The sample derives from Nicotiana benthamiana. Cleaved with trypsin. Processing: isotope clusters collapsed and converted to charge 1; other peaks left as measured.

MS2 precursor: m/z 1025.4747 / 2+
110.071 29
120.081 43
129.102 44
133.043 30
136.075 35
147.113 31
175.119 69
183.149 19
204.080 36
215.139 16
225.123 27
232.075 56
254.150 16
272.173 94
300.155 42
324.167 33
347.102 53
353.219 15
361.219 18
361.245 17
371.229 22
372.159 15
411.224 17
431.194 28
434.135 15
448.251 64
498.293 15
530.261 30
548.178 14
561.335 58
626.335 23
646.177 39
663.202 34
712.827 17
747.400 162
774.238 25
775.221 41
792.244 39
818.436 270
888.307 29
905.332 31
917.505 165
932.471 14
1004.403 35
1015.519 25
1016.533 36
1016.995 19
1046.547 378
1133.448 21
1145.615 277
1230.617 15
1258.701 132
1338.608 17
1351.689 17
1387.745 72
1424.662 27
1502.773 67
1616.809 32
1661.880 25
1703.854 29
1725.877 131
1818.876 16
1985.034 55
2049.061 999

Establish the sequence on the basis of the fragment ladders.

For precursor m/z 1025.4747 and charge 2+: neutral mass 2048.935 Da.

y series from the C-terminal end, starting value H2O + H+ (19.018):
y1 175.119: +156.101 = R
y3 361.219: +186.100 = tentatively S + V, order unknown
y4 448.251: +87.032 = S
y5 561.335: +113.084 = L/I
y(n) 747.400: +186.065 = tentatively W, or A + D, or E + G, order unknown
y(n) 818.436: +71.036 = A
y(n) 917.505: +99.069 = V
y(n) 1046.547: +129.042 = E
y(n) 1145.615: +99.068 = V
y(n) 1258.701: +113.086 = L/I
y(n) 1387.745: +129.044 = E
y(n) 1502.773: +115.028 = D
y(n) 1616.809: +114.036 = N
y(n) 1703.854: +87.045 = S
y(n) 1818.876: +115.022 = D
Remaining mass between the last y ion and MH+: 231.07 = tentatively A + C(+57.02), order unknown

For the b series, read from the N-terminus and start from a proton (1.007):
b2 232.075: +231.068 = tentatively A + C(+57.02), order unknown
b3 347.102: +115.027 = D
b4 434.135: +87.033 = S
b5 548.178: +114.043 = N
b6 663.202: +115.024 = D
b7 792.244: +129.042 = E
b8 905.332: +113.088 = L/I
b9 1004.403: +99.071 = V
b10 1133.448: +129.045 = E

The steps fix {231.068}DSNDELVEVA{186.065}LS{186.100}R, where a mass stands for residues that they leave open. Read L as L or I.

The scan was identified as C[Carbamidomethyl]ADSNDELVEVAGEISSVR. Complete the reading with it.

C[Carbamidomethyl]A accounts for the 231.068 gap (calc. 231.068).
GE accounts for the 186.065 gap (calc. 186.064).
SV accounts for the 186.100 gap (calc. 186.100).
Its calculated mass is 2048.932 Da, and the precursor gives 2048.935.

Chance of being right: 0.99
Peak annotations: 175.119 (y1), 361.219 (y3), 448.251 (y4), 561.335 (y5), 747.400 (y7), 818.436 (y8), 917.505 (y9), 1046.547 (y10), 1145.615 (y11), 1258.701 (y12), 1387.745 (y13), 1502.773 (y14), 1616.809 (y15), 1703.854 (y16), 1818.876 (y17), 232.075 (b2), 347.102 (b3), 434.135 (b4), 548.178 (b5), 663.202 (b6), 792.244 (b7), 905.332 (b8), 1004.403 (b9), 1133.448 (b10), 646.177 (b6-NH3), 774.238 (b7-H2O), 775.221 (b7-NH3), 888.307 (b8-NH3), 133.043 (a1), 204.080 (a2), 300.155 (internal EVA)